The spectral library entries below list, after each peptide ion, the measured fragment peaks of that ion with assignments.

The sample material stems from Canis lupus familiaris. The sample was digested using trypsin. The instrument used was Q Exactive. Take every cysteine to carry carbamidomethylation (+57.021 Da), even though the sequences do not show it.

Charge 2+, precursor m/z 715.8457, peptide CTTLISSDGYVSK
129.102 94 y1-H2O
133.042 132 a1
171.075 81
189.069 109
215.139 81 internal TL
234.091 303 a2
234.145 272 y2
244.076 131 b2-H2O
262.086 404 b2
269.058 79
333.215 132 y3
345.122 717 b3-H2O
363.134 268 b3
448.221 104 a4
458.209 348 b4-H2O
476.215 86 b4
553.293 121 y5
755.364 116 y7
842.387 999 y8
955.467 572 y9
1068.553 110 y10
1169.606 387 y11
Estimated confidence: very strong, 99%

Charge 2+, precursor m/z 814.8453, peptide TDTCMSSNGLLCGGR
217.082 322 b2
232.140 73 y2
262.085 274 internal TC
289.161 253 y3
299.063 69
318.129 93 b3
355.070 396
449.190 419 y4
460.154 108 b4-H2O
562.277 454 y5
563.294 69
732.383 286 y7
846.432 283 y8
933.460 428 y9
1020.490 999 y10
1151.522 474 y11
1312.559 78
Estimated confidence: very strong, 99%

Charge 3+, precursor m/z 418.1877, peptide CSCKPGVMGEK
111.055 32
116.016 82
129.065 39
129.102 999 y1-H2O
130.086 326 y1-NH3
133.043 465 a1
147.113 358 y1
149.024 350
155.081 75 internal PG
157.060 89
161.038 33
172.108 65
175.053 95
203.048 99
213.033 35
220.075 228 a2
240.134 36
248.070 197 b2
254.150 80 internal PGV
258.145 107 y2-H2O
271.122 114
272.107 102
276.155 35 y2
289.133 130 internal CK
318.112 39 internal MGE
333.177 339 y3
359.185 117 y7^2
372.172 42
372.664 32
390.090 34 b3-H2O
408.100 37 b3
464.218 455 y4
503.246 121 y9^2
546.764 36 y10^2
563.286 32 y5
620.307 207 y6
673.248 89 b6-NH3
699.347 43 y7-H2O
717.360 702 y7
845.456 70 y8
Estimated confidence: very strong, 99%

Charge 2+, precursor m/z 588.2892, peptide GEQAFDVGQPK
120.080 188 imm(F)
129.102 242 y1-H2O
133.043 197
141.066 154
147.112 196 y1
159.076 229 a2
183.113 116
187.071 403 b2
200.139 247
215.139 999
243.134 218
244.165 959 y2
315.130 424 b3
318.178 177
386.168 136 b4
429.246 542 y4
486.250 209 y9-H2O^2
511.586 122
528.316 442 y5
579.281 161 prec-H2O^2
601.310 218
643.345 456 y6
720.353 129
772.374 596
790.407 534 y7
861.450 632 y8
932.404 746 b9
Estimated confidence: very strong, 99%

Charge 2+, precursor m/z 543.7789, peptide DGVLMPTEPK
120.081 63
129.102 92 y1-H2O
145.060 32 a2
147.112 72 y1
169.133 31
173.056 190 b2
181.096 30 internal PT-H2O
185.165 32
199.108 25 internal PT
199.180 91
217.137 94
226.119 27
226.155 85 y2-H2O
227.102 34 internal EP
244.129 262 a3
244.166 514 y2
272.124 575 b3
282.146 27
286.159 26 y5^2
310.140 212 internal PTE-H2O
328.149 177 internal PTE
355.198 98 y3-H2O
373.208 24 y3
385.208 106 b4
423.225 28
441.180 30
441.237 26
455.262 104
459.189 108 internal MPTE
474.255 36 y4
484.241 33
488.258 23
553.301 57 y5-H2O
571.309 999 y5
684.345 32 y6-H2O
702.349 383 y6
744.379 62
745.379 71
810.383 26
815.434 582 y7
Estimated confidence: very strong, 99%